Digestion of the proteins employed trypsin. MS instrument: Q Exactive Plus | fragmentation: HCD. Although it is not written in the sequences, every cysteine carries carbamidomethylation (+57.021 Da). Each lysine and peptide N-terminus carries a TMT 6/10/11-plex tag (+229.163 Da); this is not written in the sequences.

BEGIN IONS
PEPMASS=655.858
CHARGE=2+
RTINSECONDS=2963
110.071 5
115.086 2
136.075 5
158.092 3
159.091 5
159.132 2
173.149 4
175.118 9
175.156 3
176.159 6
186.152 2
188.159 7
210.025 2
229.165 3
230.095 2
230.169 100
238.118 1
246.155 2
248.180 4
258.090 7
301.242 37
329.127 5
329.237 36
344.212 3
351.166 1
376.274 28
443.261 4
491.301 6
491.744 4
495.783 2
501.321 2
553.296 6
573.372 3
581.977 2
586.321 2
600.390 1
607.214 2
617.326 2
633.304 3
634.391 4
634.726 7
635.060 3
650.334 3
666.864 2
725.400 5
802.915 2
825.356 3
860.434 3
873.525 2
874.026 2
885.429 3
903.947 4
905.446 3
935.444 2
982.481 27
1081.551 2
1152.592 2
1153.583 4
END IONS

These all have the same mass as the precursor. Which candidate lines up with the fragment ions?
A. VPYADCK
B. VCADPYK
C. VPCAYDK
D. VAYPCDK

Choose C, VPCAYDK. b and y ions matched in the spectrum: 6 for A, 5 for B, 9 for C and 6 for D.

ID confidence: 95%
Peak annotations: 136.075 = Y immonium; 230.169 = whole tag; 301.242 = a1; 329.127 = internal PCA; 329.237 = b1; 376.274 = y1; 491.301 = y2; 491.744 = y6^2+; 586.321 = b3; 607.214 = internal PCAYD; 725.400 = y4; 885.429 = y5; 935.444 = b6; 982.481 = y6